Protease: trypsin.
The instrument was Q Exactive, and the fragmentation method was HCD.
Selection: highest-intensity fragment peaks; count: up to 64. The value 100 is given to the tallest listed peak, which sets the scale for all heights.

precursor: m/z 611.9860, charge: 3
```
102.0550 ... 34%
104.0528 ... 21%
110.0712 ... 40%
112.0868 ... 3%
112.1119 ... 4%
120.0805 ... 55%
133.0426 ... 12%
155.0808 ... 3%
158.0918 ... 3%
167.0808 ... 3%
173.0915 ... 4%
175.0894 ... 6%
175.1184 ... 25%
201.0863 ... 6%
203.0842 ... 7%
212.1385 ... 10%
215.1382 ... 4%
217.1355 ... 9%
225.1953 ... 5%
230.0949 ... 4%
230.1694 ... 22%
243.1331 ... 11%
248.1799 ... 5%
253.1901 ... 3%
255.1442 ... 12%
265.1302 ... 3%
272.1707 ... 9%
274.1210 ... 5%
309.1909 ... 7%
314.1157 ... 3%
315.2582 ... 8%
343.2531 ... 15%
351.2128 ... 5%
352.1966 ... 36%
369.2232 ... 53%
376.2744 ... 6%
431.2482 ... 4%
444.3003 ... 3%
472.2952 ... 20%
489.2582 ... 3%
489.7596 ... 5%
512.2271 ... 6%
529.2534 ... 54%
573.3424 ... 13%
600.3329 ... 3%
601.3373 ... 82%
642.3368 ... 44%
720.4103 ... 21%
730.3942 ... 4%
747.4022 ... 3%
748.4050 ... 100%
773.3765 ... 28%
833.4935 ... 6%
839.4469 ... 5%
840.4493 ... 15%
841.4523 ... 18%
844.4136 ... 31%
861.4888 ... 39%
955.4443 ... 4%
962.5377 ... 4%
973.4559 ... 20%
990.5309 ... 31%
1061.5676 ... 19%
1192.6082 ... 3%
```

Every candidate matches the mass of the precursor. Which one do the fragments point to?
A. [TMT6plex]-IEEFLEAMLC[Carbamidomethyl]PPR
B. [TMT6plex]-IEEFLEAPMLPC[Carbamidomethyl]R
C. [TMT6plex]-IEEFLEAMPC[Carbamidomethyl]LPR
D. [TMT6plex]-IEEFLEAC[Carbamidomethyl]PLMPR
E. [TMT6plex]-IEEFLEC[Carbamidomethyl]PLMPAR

Choice A, [TMT6plex]-IEEFLEAMLC[Carbamidomethyl]PPR.

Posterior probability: 99%
Annotation: b4 (748.41), b3 (601.34), immonium F (120.08), y4 (529.25), y3 (369.22), y5 (642.34), b5 (861.49), y3-NH3 (352.20), immonium E (102.06), b6 (990.53), y7 (844.41), y6 (773.38), y1 (175.12), cleaved tag (230.17), a4 (720.41), immonium M (104.05), b2 (472.30), y8 (973.46), b7 (1061.57), b1 (343.25), a3 (573.34), y2-NH3 (255.14), immonium C(cam) (133.04), LE internal (243.13), y2 (272.17), a1 (315.26), AM internal (203.08), a5 (833.49), AM-CO internal (175.09), y4-NH3 (512.23), EA internal (201.09), y3-H2O (351.21), LC[Carbamidomethyl] internal (274.12), y8-H2O (955.44), b4-H2O (730.39), EA-CO internal (173.09), LE-CO internal (215.14), a6 (962.54), immonium R-NH3 (112.09), y4++ (265.13), a2 (444.30), y1-NH3 (158.09), b8 (1192.61)